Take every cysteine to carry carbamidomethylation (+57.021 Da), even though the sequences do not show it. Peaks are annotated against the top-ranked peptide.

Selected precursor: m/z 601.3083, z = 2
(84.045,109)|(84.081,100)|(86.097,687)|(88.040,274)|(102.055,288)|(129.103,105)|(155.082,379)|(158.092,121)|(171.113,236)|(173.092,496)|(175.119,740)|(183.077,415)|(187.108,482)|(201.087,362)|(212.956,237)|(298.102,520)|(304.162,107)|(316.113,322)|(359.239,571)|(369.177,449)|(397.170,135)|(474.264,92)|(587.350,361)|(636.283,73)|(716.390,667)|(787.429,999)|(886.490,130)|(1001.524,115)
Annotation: E-H2O immonium = 84.05, L/I immonium = 86.10, D immonium = 88.04, a1 = 102.06, y1-NH3 = 158.09, internal VA = 171.11, a2 = 173.09, y1 = 175.12, b2-H2O = 183.08, b2 = 201.09, b3-H2O = 298.10, b3 = 316.11, y3 = 359.24, b4-H2O = 397.17, y4 = 474.26, y5 = 587.35, y6 = 716.39, y7 = 787.43, y8 = 886.49, y9 = 1001.52
Putative IDs:
  EADVAEIDALR, confident
PTMs: none | Monoisotopic mass: 1200.5986 Da | Precursor error: +2.8 ppm | Bond coverage: 8 of 10 | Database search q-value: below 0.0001 | Observed mass: 1200.602 Da | Residues whose order the peaks leave open: E1-A2, A9-L10

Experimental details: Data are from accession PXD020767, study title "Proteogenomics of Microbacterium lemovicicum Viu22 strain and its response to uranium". Organism of origin: Microbacterium sp. LEw-1055. Recorded for this sample: strain: Viu22. The digesting enzyme was trypsin. Acquisition was done on Q Exactive HF.